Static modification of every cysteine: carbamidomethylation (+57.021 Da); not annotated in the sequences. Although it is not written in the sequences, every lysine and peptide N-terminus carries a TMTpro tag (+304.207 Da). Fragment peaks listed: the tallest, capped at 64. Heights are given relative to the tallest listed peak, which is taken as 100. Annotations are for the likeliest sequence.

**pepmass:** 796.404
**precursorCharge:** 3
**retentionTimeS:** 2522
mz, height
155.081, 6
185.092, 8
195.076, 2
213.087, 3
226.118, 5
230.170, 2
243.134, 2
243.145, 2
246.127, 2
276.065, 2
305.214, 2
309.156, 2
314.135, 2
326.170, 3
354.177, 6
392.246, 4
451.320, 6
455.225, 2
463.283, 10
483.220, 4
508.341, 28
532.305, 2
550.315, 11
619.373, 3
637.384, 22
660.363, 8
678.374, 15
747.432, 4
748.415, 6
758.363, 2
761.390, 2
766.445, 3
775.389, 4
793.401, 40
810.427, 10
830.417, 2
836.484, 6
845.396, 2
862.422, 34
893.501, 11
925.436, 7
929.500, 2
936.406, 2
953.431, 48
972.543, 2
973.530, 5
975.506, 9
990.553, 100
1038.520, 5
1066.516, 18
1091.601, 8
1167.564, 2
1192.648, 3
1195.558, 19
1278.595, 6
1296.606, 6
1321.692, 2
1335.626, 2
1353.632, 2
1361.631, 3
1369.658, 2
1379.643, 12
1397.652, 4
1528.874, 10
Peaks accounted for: 451.320 y1 | 508.341 y2 | 637.384 y3 | 836.484 y5 | 893.501 y6 | 990.553 y7 | 1091.601 y8 | 1192.648 y9 | 1321.692 y10 | 392.246 b1 | 463.283 b2 | 550.315 b3 | 678.374 b4 | 793.401 b5 | 953.431 b6 | 1066.516 b7 | 1195.558 b8 | 1296.606 b9 | 1397.652 b10 | 619.373 y3-H2O | 747.432 y4-H2O | 748.415 y4-NH3 | 972.543 y7-H2O | 973.530 y7-NH3 | 532.305 b3-H2O | 660.363 b4-H2O | 775.389 b5-H2O | 936.406 b6-NH3 | 1278.595 b9-H2O | 1379.643 b10-H2O | 925.436 a6 | 1038.520 a7 | 1167.564 a8 | 1369.658 a10 | 155.081 int PG | 226.118 int PGA | 243.134 int IE | 276.065 int DC | 354.177 int PGAQ | 483.220 int PGAQE | 305.214 whole tag
Best match: SASQDCIETTPGAQEGK (secure)
Calculated mass: 2386.1931 Da; Intensity explained: 81%; Bond coverage: 15 of 16; Measured neutral mass: 2386.190 Da

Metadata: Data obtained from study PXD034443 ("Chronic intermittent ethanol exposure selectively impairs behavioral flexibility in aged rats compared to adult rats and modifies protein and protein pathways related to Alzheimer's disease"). Sample organism: Rattus norvegicus. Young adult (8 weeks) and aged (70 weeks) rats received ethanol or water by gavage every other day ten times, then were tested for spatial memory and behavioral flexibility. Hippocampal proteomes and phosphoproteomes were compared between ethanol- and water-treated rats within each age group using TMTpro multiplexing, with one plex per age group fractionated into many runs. Conditions of this sample: material: hippocampus; time: young adult (8 weeks old at start); tmt mix: ethanol gavage and water gavage rats; fraction: 13. The peptides result from digestion with trypsin. Mass spectrometer: Q Exactive HF.